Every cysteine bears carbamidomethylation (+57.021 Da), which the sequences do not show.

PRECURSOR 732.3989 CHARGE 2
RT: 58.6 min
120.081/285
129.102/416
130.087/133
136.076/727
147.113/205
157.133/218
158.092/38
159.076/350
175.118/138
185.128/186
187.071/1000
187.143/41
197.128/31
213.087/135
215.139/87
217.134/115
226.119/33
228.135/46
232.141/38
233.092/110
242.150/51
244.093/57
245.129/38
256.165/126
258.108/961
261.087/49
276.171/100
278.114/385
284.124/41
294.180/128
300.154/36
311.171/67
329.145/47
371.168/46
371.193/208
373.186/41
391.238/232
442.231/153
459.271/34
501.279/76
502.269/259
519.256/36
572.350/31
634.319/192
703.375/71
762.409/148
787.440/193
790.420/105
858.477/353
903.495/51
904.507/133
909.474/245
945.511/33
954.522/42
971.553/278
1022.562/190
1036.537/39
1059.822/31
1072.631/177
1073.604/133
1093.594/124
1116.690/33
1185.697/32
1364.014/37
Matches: {"DAALALFKDQPFK": "99%"}
Mods: none
Bonds covered: 11 of 12
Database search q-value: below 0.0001
Source protein: Threonine--tRNA ligase (thrS, A0A0B7GZ01)
Order not fixed by the main ion series: D1-A2
Explained peaks:
147.113,y1
294.180,y2
391.238,y3
634.319,y5
762.409,y6
909.474,y7
1022.562,y8
1093.594,y9
187.071,b2
258.108,b3
371.193,b4
442.231,b5
945.511,b9
129.102,y1-H2O
130.087,y1-NH3
276.171,y2-H2O
501.279,y4-H2O
502.269,y4-NH3
159.076,a2
157.133,internal-AL-CO
185.128,internal-AL
217.134,internal-PF-CO
226.119,internal-QP
244.093,internal-DQ
245.129,internal-PF
256.165,internal-AAL
373.186,internal-QPF
519.256,internal-FKDQ
120.081,immonium F
Likely interfering peptide: YNLTLANTINIGR/2 at m/z 731.91, with y1 175.118, y2 232.141, b2 278.114, y5 572.350, y7 787.440, y8 858.477, y11 1185.697

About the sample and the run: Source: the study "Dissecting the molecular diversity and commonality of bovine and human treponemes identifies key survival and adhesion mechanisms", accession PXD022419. Experimental condition: material: cell pellet. Proteolysis: trypsin. Recorded on Q Exactive.